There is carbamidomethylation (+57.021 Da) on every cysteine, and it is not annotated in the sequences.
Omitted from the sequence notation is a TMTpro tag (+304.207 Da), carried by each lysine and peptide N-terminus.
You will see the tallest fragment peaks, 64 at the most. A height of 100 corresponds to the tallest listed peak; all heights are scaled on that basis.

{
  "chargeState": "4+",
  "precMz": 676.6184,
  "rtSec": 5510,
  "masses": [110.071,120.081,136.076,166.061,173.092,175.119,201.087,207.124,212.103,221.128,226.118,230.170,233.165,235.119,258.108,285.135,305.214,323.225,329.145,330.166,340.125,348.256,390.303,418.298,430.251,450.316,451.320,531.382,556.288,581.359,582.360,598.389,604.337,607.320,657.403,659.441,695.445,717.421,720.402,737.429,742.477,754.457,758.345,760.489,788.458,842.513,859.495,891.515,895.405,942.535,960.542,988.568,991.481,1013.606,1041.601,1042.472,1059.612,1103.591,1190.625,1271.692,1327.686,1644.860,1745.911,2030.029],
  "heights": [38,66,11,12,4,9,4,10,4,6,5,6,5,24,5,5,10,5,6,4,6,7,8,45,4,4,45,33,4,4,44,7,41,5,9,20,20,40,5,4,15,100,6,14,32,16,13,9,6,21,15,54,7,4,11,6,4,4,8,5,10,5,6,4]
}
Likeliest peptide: NGQLAATVETAGDSELFLMK
How sure: 0.99
Precursor mass error: -0.0 ppm
Intensity explained: 40%
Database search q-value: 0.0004
Precursor neutral mass: 2702.444 Da
Order not fixed by the main ion series: N1-Q3, E9-L16
Peak assignments: Imm-F 120.081, y1 451.320, y2 582.360, b3 604.337, b4 717.421, b5 788.458, b7-18 942.535, y3 695.445, y4 842.513, b7 960.542, b6 859.495, b8-18 1041.601, cleaved tag 305.214, y12 1644.860, b10-18 1271.692, b8 1059.612, internal TVE 330.166

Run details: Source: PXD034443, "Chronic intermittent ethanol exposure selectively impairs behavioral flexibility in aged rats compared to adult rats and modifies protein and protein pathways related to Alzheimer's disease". The sample material stems from Rattus norvegicus. Recorded for this sample: material: hippocampus; time: aged (70 weeks old at start); tmt mix: ethanol gavage and water gavage rats; fraction: 24. The digesting enzyme was trypsin. Spectra from Q Exactive HF.